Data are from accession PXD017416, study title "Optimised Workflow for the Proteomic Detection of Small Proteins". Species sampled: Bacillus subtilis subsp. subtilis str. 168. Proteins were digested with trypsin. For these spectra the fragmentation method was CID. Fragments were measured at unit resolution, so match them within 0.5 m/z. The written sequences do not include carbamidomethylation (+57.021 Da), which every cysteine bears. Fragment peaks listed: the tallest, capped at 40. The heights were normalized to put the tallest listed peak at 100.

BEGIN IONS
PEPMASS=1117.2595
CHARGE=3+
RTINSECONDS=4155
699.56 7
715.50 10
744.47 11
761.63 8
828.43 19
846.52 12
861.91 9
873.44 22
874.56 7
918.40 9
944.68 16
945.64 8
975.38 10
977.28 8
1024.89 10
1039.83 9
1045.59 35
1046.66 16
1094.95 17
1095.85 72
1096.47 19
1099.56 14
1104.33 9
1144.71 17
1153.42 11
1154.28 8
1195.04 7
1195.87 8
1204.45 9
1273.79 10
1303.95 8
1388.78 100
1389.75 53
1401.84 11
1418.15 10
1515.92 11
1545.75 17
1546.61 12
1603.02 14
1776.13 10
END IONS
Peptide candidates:
  MRVPTPNVSLVDLVAELNQEVTAEEVNAALK (confidence 0.90)
Molecular formula: C145H245N39O49S | Calculated monoisotopic mass: 3348.7599 Da | Precursor error: -1.0 ppm | Explained intensity: 50% | Bond coverage: 13 of 30 | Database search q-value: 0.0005 | Taxon: Bacillus subtilis | Specificity: one end was not made by the enzyme
Interpreted peaks: y7 at 744.47 | y8 at 873.44 | y9 at 944.68 | y10 at 1045.59 | y11 at 1144.71 | y12 at 1273.79 | y13 at 1401.84 | y14 at 1515.92 | b10 at 1095.85 | b14++ at 761.63 | b16++ at 861.91 | b17++ at 918.40 | b18++ at 975.38 | b21++ at 1153.42 | b24++ at 1303.95 | b26++ at 1418.15 | b29++ at 1545.75 | b20-H2O++ at 1094.95 | y8 isotope at 874.56 | y9 isotope at 945.64 | y10 isotope at 1046.66